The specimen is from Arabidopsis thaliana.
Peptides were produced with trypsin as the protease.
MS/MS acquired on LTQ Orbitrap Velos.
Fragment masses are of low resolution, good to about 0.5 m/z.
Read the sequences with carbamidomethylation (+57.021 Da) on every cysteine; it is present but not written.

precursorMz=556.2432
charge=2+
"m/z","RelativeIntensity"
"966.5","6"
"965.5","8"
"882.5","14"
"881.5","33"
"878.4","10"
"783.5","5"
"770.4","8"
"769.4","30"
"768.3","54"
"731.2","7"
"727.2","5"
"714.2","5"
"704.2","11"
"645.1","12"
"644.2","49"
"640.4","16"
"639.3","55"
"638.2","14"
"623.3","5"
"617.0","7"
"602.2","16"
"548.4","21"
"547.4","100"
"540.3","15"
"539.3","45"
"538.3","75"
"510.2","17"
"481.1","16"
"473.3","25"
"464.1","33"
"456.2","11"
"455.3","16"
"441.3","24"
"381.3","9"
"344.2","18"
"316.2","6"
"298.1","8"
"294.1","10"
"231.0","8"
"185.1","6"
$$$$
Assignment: DDLEEEFSK, 0.99
PTMs: none | Chemical formula: C47H70N10O21 | Cleavages seen: 6 of 8 | Order taken from the database: S8-K9
Fragment annotation: 231.0: b2, 316.2: a3, 344.2: b3, 381.3: y3, 441.3: y7 2+, 473.3: b4, 510.2: y4, 547.4: precursor-H2O 2+, 602.2: b5, 639.3: y5, 640.4: y5 M+1, 714.2: b6-NH3, 731.2: b6, 768.3: y6, 769.4: y6 M+1, 878.4: b7, 881.5: y7, 882.5: y7 M+1